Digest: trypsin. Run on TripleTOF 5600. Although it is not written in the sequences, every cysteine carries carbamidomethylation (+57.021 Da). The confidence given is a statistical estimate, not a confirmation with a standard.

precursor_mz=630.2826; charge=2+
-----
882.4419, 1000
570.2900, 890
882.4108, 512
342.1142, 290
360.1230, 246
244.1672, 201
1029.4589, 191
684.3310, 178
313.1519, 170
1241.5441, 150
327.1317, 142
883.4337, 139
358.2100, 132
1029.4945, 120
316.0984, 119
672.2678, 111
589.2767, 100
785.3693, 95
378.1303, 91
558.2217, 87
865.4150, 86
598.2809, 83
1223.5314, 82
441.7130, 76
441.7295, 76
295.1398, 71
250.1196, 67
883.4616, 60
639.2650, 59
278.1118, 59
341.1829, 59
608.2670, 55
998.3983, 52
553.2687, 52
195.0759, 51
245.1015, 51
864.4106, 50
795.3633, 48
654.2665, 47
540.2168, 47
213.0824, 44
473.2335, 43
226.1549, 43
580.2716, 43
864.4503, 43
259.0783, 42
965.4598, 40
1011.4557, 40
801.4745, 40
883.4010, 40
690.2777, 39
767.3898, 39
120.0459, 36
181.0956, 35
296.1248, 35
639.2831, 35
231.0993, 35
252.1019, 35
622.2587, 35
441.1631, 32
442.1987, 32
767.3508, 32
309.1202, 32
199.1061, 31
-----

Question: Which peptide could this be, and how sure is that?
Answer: ETM[+15.9949]PTNPDNPK
P(correct): 0.99

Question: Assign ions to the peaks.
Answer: 181.0956 (int(PT-H2O)), 199.1061 (int(PT)), 213.0824 (b2-H2O), 226.1549 (y2-H2O), 231.0993 (b2), 244.1672 (y2), 295.1398 (int(PTN-H2O)), 313.1519 (int(PTN)), 327.1317 (int(NPD)), 341.1829 (y3-NH3), 358.2100 (y3), 360.1230 (b3-H2O), 378.1303 (b3), 441.7130 (y8^2), 473.2335 (y4), 553.2687 (y5-NH3), 558.2217 (b5-H2O), 570.2900 (y5), 598.2809 (precursor-CH4SO^2), 639.2650 (int(PTNPDN)), 672.2678 (b6-H2O), 684.3310 (y6), 690.2777 (b6), 767.3508 (y7-H2O), 785.3693 (y7), 864.4106 (y8-H2O), 865.4150 (y8-NH3), 882.4419 (y8), 883.4337 (y8+i), 965.4598 (y9-CH4SO), 998.3983 (b9-H2O), 1011.4557 (y9-H2O), 1029.4589 (y9)